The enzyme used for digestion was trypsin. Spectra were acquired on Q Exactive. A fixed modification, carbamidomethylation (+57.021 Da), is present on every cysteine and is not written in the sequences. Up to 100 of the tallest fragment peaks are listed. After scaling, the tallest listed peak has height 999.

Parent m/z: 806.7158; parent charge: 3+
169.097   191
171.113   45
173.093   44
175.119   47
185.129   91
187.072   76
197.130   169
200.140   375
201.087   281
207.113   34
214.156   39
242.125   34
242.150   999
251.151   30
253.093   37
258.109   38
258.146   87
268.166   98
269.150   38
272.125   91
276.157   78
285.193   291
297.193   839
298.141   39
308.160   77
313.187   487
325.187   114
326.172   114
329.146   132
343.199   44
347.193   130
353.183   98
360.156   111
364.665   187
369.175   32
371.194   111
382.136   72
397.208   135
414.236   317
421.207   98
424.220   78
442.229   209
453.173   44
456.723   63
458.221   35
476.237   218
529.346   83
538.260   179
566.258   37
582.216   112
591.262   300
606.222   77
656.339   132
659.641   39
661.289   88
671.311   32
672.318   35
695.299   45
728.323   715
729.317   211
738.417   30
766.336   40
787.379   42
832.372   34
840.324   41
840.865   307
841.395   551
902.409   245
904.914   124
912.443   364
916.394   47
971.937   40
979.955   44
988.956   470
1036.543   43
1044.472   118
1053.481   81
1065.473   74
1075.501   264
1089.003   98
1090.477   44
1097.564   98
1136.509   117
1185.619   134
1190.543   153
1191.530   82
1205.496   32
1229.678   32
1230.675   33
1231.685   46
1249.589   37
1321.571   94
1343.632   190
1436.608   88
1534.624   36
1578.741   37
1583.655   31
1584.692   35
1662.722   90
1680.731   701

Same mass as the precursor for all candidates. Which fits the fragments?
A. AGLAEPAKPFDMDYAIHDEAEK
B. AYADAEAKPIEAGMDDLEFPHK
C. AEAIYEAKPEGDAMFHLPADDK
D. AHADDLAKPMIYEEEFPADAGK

A (AGLAEPAKPFDMDYAIHDEAEK). The matched b and y ions number 31 for A, 2 for B, 3 for C and 2 for D.

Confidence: 99%
Matched peaks:
mz,ion
169.10,int. PA
171.11,int. GL
173.09,int. AE-CO
185.13,int. LA
200.14,int. AK
201.09,int. AE
214.16,a_3
242.15,b_3
251.15,int. IH
253.09,int. HD
258.15,y_2-H2O
276.16,y_2
285.19,a_4
297.19,int. PAK
298.14,int. AEP
313.19,b_4
347.19,y_3
360.16,int. PFD
364.67,y_6++
369.18,int. AEPA
371.19,int. GLAE
382.14,int. HDE
414.24,a_5
421.21,y_7++
424.22,b_5-H2O
442.23,b_5
453.17,int. HDEA
456.72,y_8++
458.22,y_4-H2O
476.24,y_4
538.26,y_9++
591.26,y_5
606.22,int. PFDMD
656.34,int. PAKPFD
661.29,y_11++
672.32,b_13++
728.32,y_6
738.42,b_8
840.87,y_14++
841.40,y_7
904.91,y_15++
912.44,y_8
979.96,y_17-H2O++
988.96,y_17++
1044.47,y_18-H2O++
1053.48,y_18++
1075.50,y_9
1089.00,y_19++
1097.56,b_11
1136.51,b_21++
1190.54,y_10
1321.57,y_11
1343.63,b_13
1436.61,y_12
1583.66,y_13
1662.72,y_14-H2O
1680.73,y_14